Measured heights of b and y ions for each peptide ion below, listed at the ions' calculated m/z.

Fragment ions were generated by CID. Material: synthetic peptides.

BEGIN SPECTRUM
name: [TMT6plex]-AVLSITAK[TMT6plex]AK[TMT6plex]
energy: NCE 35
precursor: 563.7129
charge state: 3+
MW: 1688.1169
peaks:
188.642 / 62 "y1(2+)"
301.207 / 375 "b1"
376.276 / 843 "y1"
400.276 / 437 "b2"
402.789 / 187 "y3(2+)"
438.308 / 219 "y4(2+)"
447.313 / 406 "y2"
488.831 / 406 "y5(2+)"
513.360 / 343 "b3"
545.373 / 281 "y6(2+)"
588.889 / 656 "y7(2+)"
600.392 / 281 "b4"
621.913 / 312 "b8(2+)"
645.431 / 999 "y8(2+)"
657.431 / 468 "b9(2+)"
694.966 / 500 "y9(2+)"
713.476 / 187 "b5"
804.571 / 125 "y3"
814.524 / 125 "b6"
875.608 / 125 "y4"
885.561 / 62 "b7"
976.656 / 125 "y5"
1089.740 / 31 "y6"
1176.772 / 62 "y7"
END SPECTRUM

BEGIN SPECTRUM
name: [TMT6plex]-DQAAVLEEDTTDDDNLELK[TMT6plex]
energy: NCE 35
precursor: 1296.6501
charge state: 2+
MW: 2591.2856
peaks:
376.276 / 100 "y1"
473.256 / 200 "b2"
489.360 / 260 "y2"
544.293 / 420 "b3"
615.330 / 809 "b4"
618.402 / 190 "y3"
696.856 / 30 "y10(2+)"
714.398 / 899 "b5"
731.486 / 110 "y4"
827.482 / 589 "b6"
845.529 / 839 "y5"
939.955 / 20 "y14(2+)"
956.525 / 579 "b7"
960.556 / 669 "y6"
1075.583 / 789 "y7"
1085.568 / 400 "b8"
1190.610 / 230 "y8"
1200.595 / 999 "b9"
1301.642 / 60 "b10"
1392.706 / 859 "y10"
1402.690 / 70 "b11"
1507.733 / 350 "y11"
1517.717 / 529 "b12"
1632.744 / 380 "b13"
1636.775 / 320 "y12"
1747.771 / 569 "b14"
1765.818 / 290 "y13"
1861.814 / 110 "b15"
1878.902 / 470 "y14"
1974.898 / 70 "b16"
1977.970 / 150 "y15"
END SPECTRUM

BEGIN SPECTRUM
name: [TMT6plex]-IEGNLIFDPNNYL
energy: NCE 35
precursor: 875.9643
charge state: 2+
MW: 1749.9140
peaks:
343.254 / 26 "b1"
472.297 / 53 "b2"
620.304 / 395 "y5"
643.361 / 53 "b4"
735.331 / 657 "y6"
756.445 / 500 "b5"
995.483 / 184 "y8"
1016.598 / 999 "b7"
1131.625 / 684 "b8"
1342.720 / 26 "b10"
1408.674 / 26 "y12"
1456.763 / 53 "b11"
END SPECTRUM